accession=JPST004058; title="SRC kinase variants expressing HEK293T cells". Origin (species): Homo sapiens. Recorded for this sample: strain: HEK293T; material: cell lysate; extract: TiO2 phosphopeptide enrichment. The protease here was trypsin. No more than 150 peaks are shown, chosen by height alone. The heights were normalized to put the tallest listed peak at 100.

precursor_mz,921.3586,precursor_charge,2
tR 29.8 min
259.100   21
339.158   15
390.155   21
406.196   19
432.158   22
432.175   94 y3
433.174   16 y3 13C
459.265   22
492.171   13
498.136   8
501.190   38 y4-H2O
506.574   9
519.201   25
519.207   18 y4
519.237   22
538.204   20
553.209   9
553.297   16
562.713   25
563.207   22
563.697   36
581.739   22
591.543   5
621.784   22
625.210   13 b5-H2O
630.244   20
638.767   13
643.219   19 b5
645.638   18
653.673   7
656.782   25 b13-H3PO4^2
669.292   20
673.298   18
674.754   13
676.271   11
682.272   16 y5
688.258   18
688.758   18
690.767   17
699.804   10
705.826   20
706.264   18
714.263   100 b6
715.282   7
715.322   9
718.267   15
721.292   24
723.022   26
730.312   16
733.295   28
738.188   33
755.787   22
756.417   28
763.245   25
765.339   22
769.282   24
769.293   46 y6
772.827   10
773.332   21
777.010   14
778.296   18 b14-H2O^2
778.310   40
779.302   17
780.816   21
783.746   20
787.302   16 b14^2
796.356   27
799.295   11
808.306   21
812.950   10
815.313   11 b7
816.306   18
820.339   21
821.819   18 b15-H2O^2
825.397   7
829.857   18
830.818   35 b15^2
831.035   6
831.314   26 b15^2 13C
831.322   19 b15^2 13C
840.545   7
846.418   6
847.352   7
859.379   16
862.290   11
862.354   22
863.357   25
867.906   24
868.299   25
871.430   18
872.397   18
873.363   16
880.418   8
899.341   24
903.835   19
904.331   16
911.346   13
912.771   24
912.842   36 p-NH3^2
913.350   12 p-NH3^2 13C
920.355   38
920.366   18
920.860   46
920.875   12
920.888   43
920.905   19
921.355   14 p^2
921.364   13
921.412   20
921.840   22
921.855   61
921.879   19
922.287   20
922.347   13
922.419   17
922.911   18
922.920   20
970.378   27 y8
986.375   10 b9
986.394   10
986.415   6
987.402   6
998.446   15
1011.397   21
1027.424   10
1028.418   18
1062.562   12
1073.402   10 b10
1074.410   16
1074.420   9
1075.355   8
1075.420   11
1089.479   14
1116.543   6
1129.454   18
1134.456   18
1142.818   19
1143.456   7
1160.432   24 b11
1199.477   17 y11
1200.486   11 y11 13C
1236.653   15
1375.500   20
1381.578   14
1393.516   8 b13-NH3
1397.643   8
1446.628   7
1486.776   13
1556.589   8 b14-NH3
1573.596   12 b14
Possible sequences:
* RGS[Phospho]FDATGNSSYSYSY | 98%
Theoretical neutral mass: 1840.6941 Da | Intensity explained: 25% | Source protein: Desmoplakin (DSP, P15924) | Organism: Homo sapiens | Peptide ends: one end was not made by the enzyme | Residues whose order the peaks leave open: R1-D5